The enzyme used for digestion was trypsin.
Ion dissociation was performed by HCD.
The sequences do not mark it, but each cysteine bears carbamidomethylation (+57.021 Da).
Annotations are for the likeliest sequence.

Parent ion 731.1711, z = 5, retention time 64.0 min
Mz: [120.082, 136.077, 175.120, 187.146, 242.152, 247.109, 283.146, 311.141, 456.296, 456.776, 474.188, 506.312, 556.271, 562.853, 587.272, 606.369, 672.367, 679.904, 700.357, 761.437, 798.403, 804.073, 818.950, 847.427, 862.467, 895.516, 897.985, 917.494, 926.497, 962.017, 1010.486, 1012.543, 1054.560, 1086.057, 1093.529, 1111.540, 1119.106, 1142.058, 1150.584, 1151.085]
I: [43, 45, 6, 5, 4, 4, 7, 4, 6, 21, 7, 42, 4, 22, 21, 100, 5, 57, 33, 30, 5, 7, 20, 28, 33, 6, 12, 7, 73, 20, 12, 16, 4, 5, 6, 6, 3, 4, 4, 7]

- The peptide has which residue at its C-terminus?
  It is arginine (R).

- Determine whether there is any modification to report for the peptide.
  Yes. What should be reported: oxidation on M13.

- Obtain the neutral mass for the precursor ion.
  Computed: 3650.819 Da. Method: (m/z − 1.00728) × 5.

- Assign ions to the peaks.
  - 175.120: y1
- 456.296: y4
- 456.776: y8++
- 506.312: y9++
- 562.853: y10++
- 606.369: y11++
- 679.904: y12++
- 761.437: y13++
- 818.950: y14++
- 862.467: y15++
- 897.985: y16++
- 926.497: y17++
- 962.017: y18++
- 1012.543: y19++
- 1086.057: y20++
- 1150.584: y21++
- 474.188: b4
- 587.272: b5
- 700.357: b6
- 847.427: b7
- 1010.486: b8
- 1111.540: b9
- 556.271: b9++
- 895.516: y8-NH3
- 917.494: y17-H2O++
- 1142.058: y21-NH3++
- 1093.529: b9-H2O
- 672.367: a6
- 242.152: internal LQ
- 283.146: internal FY-CO
- 311.141: internal FY
- 120.082: immonium F
- 136.077: immonium Y
- 1151.085: y21++ isotope

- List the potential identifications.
  DKDDILFYTLQEM[+15.9949]TAGASDYFSLVSVNRPALR
Confidence: very strong
Other contenders: none found

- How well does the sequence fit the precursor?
  The m/z should be 731.1658 in theory, so the error is +7.2 ppm.

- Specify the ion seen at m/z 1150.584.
  The annotation at m/z 1150.584 is y21++, which stands for the last 21 residues (EMTAGASDYFSLVSVNRPALR), charge 2+.